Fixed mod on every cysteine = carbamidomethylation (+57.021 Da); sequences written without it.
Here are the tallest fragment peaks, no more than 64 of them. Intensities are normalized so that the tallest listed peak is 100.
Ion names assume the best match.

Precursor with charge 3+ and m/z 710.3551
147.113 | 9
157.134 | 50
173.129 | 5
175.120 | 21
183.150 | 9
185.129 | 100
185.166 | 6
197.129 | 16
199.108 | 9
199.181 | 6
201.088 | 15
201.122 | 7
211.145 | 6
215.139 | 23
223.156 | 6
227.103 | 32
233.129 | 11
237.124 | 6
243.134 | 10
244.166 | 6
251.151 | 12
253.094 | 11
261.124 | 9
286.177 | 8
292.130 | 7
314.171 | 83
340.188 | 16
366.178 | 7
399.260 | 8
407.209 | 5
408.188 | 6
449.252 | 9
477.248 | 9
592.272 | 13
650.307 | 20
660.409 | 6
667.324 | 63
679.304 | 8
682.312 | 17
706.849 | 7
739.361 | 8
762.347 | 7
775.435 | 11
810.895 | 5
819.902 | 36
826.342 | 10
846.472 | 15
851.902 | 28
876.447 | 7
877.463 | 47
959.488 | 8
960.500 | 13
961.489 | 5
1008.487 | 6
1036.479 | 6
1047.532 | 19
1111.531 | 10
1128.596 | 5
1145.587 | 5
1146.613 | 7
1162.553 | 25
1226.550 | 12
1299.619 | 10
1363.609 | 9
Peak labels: 175.12 = y1 +R; 407.21 = y3 +MT; 667.32 = y5 +PY; 877.46 = y7 +PL; 1111.53 = y9 +SM[Oxidation]; 1226.55 = y10 +D; 1363.61 = y11 +H; 682.31 = y11^2; 851.90 = y14^2 +PEL; 1008.49 = y17^2 +AEI; 185.13 = b2 +LA; 314.17 = b3 +E; 960.50 = y8-CH4SO; 1047.53 = y9-CH4SO; 1162.55 = y10-CH4SO; 1299.62 = y11-CH4SO; 819.90 = y14-CH4SO^2; 157.13 = a2; 286.18 = a3; 183.15 = internal IP-CO; 199.11 = internal PE-CO; 201.09 = internal AE; 211.15 = internal IP; 215.14 = internal EI-CO; 223.16 = internal LH-CO; 227.10 = internal PE; 233.13 = internal PY-CO; 243.13 = internal EI; 251.15 = internal LH; 253.09 = internal HD; 261.12 = internal PY; 340.19 = internal EIP; 366.18 = internal LHD; 477.25 = internal PELH; 592.27 = internal PELHD; 679.30 = internal PELHDS
Top candidate: LAEIPELHDSM[Oxidation]PLPYMTR (99%)
Precursor error: +4.8 ppm | Bond coverage: 11 of 17 | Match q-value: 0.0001 | Protein match: Acyl-coenzyme A oxidase acox-1.1 (acox-1.1, O62140) | Species: Caenorhabditis elegans | Residues whose order the peaks leave open: P5-L7, S10-M11, P12-L13, P14-Y15, M16-T17

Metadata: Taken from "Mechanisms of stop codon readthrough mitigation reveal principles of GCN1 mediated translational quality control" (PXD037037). The study's record names Caenorhabditis elegans and Homo sapiens. Digest: trypsin. Spectra from Q Exactive HF, fragmentation method HCD.